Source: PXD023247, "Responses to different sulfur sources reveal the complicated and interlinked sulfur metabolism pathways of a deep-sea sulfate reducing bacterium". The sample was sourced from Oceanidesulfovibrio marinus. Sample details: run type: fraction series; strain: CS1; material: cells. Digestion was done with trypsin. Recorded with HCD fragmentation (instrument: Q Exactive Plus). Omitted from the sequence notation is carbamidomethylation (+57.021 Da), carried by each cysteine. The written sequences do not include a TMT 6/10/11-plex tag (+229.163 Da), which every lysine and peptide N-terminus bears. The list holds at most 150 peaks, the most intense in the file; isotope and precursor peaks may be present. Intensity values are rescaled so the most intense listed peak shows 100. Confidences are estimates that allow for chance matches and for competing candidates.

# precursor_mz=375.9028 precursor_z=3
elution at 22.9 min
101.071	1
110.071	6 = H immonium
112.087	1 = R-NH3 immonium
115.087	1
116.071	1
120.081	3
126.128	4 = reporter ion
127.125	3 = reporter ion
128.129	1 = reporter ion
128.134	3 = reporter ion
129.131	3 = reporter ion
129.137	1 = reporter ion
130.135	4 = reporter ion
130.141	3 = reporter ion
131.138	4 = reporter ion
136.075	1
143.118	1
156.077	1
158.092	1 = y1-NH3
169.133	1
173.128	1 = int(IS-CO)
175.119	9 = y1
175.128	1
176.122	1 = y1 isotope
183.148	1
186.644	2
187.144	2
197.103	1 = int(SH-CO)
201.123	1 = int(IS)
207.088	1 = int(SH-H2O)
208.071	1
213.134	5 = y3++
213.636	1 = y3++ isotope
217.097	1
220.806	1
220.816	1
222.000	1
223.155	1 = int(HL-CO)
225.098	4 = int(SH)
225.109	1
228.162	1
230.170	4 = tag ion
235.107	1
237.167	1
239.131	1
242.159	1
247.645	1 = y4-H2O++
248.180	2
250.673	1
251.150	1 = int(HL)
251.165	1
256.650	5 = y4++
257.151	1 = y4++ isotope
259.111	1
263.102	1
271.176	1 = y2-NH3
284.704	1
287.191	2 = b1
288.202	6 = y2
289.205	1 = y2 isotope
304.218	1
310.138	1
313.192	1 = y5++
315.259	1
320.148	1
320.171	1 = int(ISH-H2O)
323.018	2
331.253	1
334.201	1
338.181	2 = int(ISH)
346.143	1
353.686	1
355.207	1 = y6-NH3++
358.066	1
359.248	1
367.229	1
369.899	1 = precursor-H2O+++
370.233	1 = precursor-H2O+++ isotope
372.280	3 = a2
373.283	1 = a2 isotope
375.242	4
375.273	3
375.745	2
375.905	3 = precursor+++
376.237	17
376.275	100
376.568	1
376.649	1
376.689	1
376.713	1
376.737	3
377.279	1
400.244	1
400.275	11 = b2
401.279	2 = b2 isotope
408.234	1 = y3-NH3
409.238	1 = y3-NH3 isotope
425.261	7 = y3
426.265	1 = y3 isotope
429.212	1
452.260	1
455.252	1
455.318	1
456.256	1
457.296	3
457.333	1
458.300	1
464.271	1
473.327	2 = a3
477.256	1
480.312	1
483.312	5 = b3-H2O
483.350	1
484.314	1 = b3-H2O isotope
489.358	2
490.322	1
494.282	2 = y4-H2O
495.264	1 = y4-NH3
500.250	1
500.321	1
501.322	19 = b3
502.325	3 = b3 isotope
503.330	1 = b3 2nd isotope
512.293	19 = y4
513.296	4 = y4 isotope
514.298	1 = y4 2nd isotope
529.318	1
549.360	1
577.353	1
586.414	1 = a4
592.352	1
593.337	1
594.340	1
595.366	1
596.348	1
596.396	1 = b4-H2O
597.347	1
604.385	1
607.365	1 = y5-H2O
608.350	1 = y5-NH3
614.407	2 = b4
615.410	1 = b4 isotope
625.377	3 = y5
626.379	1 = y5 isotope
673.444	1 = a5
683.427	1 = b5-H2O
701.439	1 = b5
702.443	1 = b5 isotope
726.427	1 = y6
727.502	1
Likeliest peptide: GITISHLR
How sure: firm
PTMs: only the fixed ones | Formula: C47[13C]4H89N14[15N]O13 | Monoisotopic mass: 1124.6869 Da | Error: -0.3 ppm | Explained intensity: 49% | Protein match: Pyruvate:ferredoxin oxidoreductase (nifJ, A0ABX6NC80) | Position in protein: 460-467 | Taxon: Oceanidesulfovibrio marinus | Specificity: one end was not made by the enzyme | Order taken from the database: none